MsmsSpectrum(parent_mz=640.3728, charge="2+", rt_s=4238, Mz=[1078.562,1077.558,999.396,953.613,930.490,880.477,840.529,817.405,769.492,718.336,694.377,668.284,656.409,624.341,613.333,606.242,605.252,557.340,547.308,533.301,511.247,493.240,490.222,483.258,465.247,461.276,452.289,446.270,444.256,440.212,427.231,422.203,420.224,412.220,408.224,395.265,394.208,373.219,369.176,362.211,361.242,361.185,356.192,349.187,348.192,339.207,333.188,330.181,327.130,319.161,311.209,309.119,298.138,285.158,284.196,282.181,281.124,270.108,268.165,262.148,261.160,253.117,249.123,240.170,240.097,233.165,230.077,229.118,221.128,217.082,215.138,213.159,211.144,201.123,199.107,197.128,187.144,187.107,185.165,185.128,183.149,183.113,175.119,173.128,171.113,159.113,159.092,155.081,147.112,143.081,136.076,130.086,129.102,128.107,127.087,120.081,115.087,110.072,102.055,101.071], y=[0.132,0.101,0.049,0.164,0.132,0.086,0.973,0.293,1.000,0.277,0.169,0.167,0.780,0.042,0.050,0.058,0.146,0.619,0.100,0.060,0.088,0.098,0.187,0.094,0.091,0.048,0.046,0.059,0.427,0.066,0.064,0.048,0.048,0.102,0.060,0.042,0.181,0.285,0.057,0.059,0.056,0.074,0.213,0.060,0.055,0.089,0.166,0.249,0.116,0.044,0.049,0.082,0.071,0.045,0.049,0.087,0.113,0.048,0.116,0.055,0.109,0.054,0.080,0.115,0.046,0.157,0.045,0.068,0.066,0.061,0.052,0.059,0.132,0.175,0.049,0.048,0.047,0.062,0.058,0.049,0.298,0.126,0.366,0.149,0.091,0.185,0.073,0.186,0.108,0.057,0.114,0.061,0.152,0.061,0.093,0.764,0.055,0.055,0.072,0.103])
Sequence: GDGPIALVLAPTR
Conf.: almost certain, 99%
Modifications: none
Calculated monoisotopic mass: 1278.7296 Da
Precursor mass error: +1.1 ppm
Intensity explained: 42%
Bonds covered: 9 of 12
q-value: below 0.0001
Stretches of unproven order: G1-G3, P11-T12
Interpreted peaks: 175.119 y1 | 230.077 b3 | 268.165 int(GPI) | 270.108 int(DGP) | 282.181 int(PIA) | 284.196 int(ALV) | 309.119 b4-H2O | 327.130 b4 | 356.192 y3-NH3 | 373.219 y3 | 395.265 int(PIAL) | 412.220 a5 | 422.203 b5-H2O | 427.231 y4-NH3 | 440.212 b5 | 444.256 y4 | 483.258 a6 | 493.240 b6-H2O | 511.247 b6 | 557.340 y5 | 656.409 y6 | 769.492 y7 | 840.529 y8 | 953.613 y9

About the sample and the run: The sample material stems from Drosophila melanogaster. Proteolysis was carried out with trypsin. The spectra come from Q Exactive, and fragmentation was by HCD.